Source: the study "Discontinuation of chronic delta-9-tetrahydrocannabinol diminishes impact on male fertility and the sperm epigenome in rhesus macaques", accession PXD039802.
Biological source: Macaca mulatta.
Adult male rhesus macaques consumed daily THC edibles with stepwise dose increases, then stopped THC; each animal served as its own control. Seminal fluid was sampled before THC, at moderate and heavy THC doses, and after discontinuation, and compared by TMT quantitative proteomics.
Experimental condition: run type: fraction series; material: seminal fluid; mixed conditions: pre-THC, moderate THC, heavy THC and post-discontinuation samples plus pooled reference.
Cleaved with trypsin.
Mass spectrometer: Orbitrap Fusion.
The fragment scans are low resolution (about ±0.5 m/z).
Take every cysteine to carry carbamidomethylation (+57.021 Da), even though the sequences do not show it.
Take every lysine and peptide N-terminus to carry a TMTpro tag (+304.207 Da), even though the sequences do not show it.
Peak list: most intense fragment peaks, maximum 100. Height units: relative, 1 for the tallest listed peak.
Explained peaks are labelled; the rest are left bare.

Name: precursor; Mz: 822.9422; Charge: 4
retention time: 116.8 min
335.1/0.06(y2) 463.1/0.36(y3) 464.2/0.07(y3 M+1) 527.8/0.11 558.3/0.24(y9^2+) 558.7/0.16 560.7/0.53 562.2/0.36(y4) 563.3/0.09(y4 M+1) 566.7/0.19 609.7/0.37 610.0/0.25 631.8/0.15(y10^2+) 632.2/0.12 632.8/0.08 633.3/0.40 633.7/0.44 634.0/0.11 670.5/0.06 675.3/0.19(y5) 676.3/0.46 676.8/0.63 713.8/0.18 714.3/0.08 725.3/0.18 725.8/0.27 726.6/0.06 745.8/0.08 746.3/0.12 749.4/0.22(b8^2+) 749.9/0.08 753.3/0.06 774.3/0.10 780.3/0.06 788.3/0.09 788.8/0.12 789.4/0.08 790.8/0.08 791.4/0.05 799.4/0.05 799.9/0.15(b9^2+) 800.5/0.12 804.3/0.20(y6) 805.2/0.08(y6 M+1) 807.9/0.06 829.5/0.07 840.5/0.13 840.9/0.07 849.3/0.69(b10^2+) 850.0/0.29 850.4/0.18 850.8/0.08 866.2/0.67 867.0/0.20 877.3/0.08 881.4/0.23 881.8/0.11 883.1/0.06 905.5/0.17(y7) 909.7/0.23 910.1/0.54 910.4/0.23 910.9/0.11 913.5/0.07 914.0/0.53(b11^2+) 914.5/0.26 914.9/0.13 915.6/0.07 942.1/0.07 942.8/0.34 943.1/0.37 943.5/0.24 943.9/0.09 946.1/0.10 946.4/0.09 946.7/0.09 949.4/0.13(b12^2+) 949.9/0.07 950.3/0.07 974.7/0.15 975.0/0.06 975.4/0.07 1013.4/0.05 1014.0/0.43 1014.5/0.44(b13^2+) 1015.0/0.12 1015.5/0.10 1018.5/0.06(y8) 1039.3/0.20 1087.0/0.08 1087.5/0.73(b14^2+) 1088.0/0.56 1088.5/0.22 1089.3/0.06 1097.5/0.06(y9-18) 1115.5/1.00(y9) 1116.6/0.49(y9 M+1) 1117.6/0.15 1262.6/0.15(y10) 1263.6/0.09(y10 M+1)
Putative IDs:
1) KFADNEIATVEAEFPLTEIVQCR | confident, 99%
Modifications: only the fixed ones; Molecular formula: C134[13C]14H236N32[15N]4O45S; Precursor error: +1.2 ppm; Share of listed intensity explained: 33%; Bonds covered: 14 of 22; Taxon: Macaca mulatta; Measured neutral mass: 3287.740 Da; Residues the ladder does not order: K1-A8, C22-R23